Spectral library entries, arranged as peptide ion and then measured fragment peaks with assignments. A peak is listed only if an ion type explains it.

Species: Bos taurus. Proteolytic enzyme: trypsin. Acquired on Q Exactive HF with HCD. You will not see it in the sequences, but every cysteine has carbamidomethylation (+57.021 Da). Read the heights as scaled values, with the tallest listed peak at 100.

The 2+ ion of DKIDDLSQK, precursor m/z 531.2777
(147.113 27) "y1"
(216.098 6) "int(SQ)"
(226.119 82) "b2-H2O"
(227.102 7) "b2-NH3"
(244.129 49) "b2"
(257.161 10) "y2-H2O"
(258.145 16) "y2-NH3"
(275.172 12) "y2"
(329.219 6) "a3"
(339.203 18) "b3-H2O"
(344.145 12) "int(IDD)"
(357.214 31) "b3"
(362.204 32) "y3"
(465.251 6) "y8-NH3++"
(472.239 8) "b4"
(473.765 16) "y8++"
(475.288 32) "y4"
(522.272 6) "precursor-H2O++"
(522.766 6) "precursor-NH3++"
(587.266 10) "b5"
(590.315 24) "y5"
(700.345 5) "b6"
(705.342 80) "y6"
(787.380 5) "b7"
(818.425 100) "y7"
Confidence in the match: secure

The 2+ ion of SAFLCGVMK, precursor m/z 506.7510
(147.112 55) "y1"
(159.076 79) "b2"
(261.125 18) "y2-NH3"
(306.147 33) "b3"
(317.128 33) "int(CGV)"
(434.243 28) "y4"
(594.274 100) "y5"
(707.362 86) "y6"
(854.425 62) "y7"
Confidence in the match: secure